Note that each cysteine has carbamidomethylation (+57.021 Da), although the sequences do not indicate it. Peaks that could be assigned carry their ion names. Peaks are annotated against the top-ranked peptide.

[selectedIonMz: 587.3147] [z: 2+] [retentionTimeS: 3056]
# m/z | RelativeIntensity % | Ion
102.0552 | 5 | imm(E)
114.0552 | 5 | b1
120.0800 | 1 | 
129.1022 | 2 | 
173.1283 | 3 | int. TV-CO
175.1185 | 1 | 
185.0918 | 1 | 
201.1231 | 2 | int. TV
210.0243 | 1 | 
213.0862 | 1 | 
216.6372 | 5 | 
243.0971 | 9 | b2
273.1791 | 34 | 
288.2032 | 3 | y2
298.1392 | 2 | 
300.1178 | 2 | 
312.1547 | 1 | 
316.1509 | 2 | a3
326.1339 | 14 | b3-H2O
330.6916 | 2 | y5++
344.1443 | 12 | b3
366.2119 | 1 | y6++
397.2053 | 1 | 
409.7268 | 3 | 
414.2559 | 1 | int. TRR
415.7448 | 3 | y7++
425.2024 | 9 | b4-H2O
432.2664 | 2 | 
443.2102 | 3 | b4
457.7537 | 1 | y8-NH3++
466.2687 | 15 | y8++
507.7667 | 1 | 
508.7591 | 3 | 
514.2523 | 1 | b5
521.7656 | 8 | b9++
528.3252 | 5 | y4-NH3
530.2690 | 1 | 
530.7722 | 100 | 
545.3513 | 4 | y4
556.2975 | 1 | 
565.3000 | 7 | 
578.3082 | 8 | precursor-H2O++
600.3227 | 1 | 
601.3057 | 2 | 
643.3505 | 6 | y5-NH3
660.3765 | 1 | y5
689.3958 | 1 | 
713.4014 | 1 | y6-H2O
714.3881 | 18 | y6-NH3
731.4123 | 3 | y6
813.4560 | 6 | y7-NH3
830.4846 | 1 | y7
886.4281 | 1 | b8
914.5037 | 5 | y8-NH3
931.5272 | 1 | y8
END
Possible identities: {"[Acetyl]-AETVADTRRL": 0.99}
Mods: acetylation on the N-terminus; Chemical formula: C48H84N16O18; Calculated monoisotopic mass: 1172.6150 Da; Explained intensity: 47%; Backbone bonds with an ion: 8 of 9; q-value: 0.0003; From protein: Sorting nexin-3 (SNX3, O60493); Location: 2-11; Organism: Homo sapiens; Residues whose order the peaks leave open: T7-R8

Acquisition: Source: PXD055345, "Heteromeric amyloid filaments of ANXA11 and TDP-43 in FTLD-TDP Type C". The sample under study is from Homo sapiens. Conditions of this sample: material: prefrontal cortex, sarkosyl-insoluble filament extract; clinical group: FTLD-TDP type C; extract: sarkosyl-insoluble, chymotrypsin digest; fraction: 1. The protease here was chymotrypsin. Measured on Q Exactive Plus (HCD).